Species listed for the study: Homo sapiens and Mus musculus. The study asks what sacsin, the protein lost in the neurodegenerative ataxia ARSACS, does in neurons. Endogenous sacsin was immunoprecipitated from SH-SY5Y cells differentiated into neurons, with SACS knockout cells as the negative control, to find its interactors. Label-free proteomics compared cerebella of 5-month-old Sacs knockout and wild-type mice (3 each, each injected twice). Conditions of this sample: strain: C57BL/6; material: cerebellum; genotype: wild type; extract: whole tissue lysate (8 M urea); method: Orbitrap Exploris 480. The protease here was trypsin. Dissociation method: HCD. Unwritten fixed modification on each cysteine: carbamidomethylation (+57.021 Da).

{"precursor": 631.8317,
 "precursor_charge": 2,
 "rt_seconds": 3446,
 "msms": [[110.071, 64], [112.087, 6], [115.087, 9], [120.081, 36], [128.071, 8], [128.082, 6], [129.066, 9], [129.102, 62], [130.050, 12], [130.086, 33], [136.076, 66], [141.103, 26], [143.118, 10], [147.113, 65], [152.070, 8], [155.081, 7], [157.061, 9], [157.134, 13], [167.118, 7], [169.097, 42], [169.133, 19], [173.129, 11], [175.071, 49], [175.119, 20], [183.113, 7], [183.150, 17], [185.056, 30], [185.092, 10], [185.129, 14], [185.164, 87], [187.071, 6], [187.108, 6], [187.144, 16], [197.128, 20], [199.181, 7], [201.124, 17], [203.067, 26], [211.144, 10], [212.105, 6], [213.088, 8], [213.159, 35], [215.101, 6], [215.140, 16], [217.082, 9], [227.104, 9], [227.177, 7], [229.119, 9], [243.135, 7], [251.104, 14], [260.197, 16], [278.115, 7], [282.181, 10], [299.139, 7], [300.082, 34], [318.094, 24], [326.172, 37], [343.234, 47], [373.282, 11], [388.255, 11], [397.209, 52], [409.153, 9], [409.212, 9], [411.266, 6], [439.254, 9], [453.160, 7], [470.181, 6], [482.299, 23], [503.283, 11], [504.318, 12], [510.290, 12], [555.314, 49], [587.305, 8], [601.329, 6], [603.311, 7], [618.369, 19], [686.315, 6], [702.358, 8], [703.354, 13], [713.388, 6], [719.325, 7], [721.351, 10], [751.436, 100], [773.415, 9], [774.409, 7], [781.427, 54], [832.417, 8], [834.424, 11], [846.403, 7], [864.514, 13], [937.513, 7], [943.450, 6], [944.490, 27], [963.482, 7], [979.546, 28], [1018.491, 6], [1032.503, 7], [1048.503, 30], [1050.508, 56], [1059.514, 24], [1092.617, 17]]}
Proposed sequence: LVSELW[+31.9898]DAGIK
Match probability: 0.90
Close rivals: none
Modified residues: dioxidation on W6
Elemental formula: C57H91N13O19
Error: -5.2 ppm
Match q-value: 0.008
Measured neutral mass: 1261.649 Da
Fragment ions: {"129.102": "y1-H2O", "130.086": "y1-NH3", "147.113": "y1", "185.164": "a2", "213.159": "b2", "260.197": "y2", "282.181": "b3-H2O", "388.255": "y4", "409.212": "y7-NH3^2+", "503.283": "y5", "721.351": "y6", "963.482": "y8", "1032.503": "y9-H2O", "1050.508": "y9"}